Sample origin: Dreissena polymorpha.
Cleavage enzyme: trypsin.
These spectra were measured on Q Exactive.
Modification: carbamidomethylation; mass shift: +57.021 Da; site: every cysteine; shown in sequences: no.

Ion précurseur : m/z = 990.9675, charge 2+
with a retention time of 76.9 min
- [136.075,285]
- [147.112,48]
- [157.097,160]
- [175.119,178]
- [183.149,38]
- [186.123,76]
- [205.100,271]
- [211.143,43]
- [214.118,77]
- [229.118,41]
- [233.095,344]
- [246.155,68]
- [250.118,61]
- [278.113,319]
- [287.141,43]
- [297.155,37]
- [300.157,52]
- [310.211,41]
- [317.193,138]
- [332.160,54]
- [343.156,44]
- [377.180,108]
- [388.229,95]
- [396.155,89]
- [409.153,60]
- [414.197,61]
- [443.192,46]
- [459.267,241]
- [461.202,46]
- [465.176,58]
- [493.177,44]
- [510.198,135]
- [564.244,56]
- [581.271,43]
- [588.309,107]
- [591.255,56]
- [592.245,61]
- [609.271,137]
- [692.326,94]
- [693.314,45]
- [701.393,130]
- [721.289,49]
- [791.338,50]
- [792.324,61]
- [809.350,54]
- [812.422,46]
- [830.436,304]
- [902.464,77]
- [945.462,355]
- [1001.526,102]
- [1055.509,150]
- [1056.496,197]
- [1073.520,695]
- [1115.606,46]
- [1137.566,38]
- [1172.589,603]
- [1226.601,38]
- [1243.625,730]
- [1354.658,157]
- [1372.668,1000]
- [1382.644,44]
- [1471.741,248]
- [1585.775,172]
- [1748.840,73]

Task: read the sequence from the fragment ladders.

The neutral mass calculated from the precursor m/z 990.9675 and charge 2+ is 1979.920 Da.

For the y series, read from the C-terminus and start from water plus a proton (19.018):
y1 175.119: +156.101 = R
y2 246.155: +71.036 = A
y3 317.193: +71.038 = A
y4 388.229: +71.036 = A
y5 459.267: +71.038 = A
y6 588.309: +129.042 = E
y7 701.393: +113.084 = L/I
y8 830.436: +129.043 = E
y9 945.462: +115.026 = D
y10 1073.520: +128.058 = Q
y11 1172.589: +99.069 = V
y12 1243.625: +71.036 = A
y13 1372.668: +129.043 = E
y14 1471.741: +99.073 = V
y15 1585.775: +114.034 = N
y16 1748.840: +163.065 = Y
What is left from the last y ion to MH+: 232.09 = possibly M + T (order not shown)

b ions: N-terminus first, starting mass one proton (1.007):
b2 233.095: +232.088 = possibly M + T (order not shown)
b3 396.155: +163.060 = Y
b4 510.198: +114.043 = N
b5 609.271: +99.073 = V
b7 809.350: +200.079 = possibly A + E (order not shown)

Putting the steps together: (232.088 Da)YNVEAVQDELEAAAAR. This is not a full sequence. L = Leu or Ile.

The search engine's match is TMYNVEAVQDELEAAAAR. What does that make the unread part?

TM weighs 232.088, for the gap of 232.088.
Whole peptide: calculated 1979.926 Da, measured 1979.920.

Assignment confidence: confident, 99%
Matched peaks:
ion	m/z
y1	175.119
y2	246.155
y3	317.193
y4	388.229
y5	459.267
y6	588.309
y7	701.393
y8	830.436
y9	945.462
y10	1073.520
y11	1172.589
y12	1243.625
y13	1372.668
y14	1471.741
y15	1585.775
y16	1748.840
b2	233.095
b3	396.155
b4	510.198
b5	609.271
b7	809.350
y8-H2O	812.422
y10-H2O	1055.509
y10-NH3	1056.496
y12-NH3	1226.601
y13-H2O	1354.658
b4-NH3	493.177
b5-H2O	591.255
b5-NH3	592.245
b6-NH3	721.289
b7-H2O	791.338
b7-NH3	792.324
a2	205.100
a5	581.271
int NV-CO	186.123
int NV	214.118
int VE	229.118
int YN-CO	250.118
int YN	278.113
int VEA	300.157
int YNV	377.180
int MYN	409.153
int NVEA	414.197
imm. Y	136.075